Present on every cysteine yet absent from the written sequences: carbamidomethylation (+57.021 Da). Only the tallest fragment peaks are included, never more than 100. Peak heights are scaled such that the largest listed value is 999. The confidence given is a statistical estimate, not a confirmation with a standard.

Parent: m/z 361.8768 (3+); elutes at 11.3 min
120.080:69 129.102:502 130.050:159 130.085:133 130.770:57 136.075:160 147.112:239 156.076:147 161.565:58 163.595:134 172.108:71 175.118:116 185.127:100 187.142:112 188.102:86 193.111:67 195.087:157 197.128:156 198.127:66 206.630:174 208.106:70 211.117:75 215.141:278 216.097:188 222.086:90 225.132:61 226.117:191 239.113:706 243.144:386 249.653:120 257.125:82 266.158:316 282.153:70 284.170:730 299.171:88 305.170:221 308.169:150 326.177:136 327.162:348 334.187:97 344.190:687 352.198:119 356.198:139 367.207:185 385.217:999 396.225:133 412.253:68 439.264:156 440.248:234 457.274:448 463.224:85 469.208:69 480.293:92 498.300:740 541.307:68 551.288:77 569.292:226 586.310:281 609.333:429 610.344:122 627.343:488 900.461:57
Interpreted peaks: 385.217 y3 | 498.300 y4 | 284.170 y2 | 239.113 int. TH | 344.190 b3 | 129.102 y1-H2O | 627.343 y5 | 457.274 b4 | 609.333 y5-H2O | 243.144 b2 | 327.162 b3-NH3 | 266.158 y2-H2O | 586.310 b5 | 147.112 y1 | 440.248 b4-NH3 | 569.292 b5-NH3 | 305.170 y5-H2O^2 | 226.117 b2-NH3 | 216.097 int. NT | 367.207 y3-H2O | 439.264 b4-H2O | 356.198 precursor-NH3^3 | 326.177 b3-H2O | 163.595 b3-H2O^2 | 130.085 y1-NH3 | 249.653 y4^2 | 352.198 int. ITH | 334.187 int. ITH-H2O | 480.293 y4-H2O | 188.102 int. NT-CO | 211.117 int. TH-CO | 193.111 y3^2 | 225.132 b2-H2O
Assignment: KNTLEITHK 0.99
Error: +0.1 ppm | Backbone bonds with an ion: 7 of 8 | Measured neutral mass: 1082.609 Da

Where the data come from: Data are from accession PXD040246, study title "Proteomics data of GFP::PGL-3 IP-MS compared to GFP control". Species: Caenorhabditis elegans. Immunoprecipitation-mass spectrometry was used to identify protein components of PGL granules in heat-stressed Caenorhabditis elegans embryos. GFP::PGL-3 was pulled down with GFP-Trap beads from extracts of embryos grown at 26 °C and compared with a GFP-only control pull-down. Sample conditions: material: embryos; treatment: heat stress (26 °C); extract: GFP-Trap immunoprecipitation. Proteolysis: trypsin. The peptide ions were fragmented by HCD; the mass spectrometer was Orbitrap Exploris 480.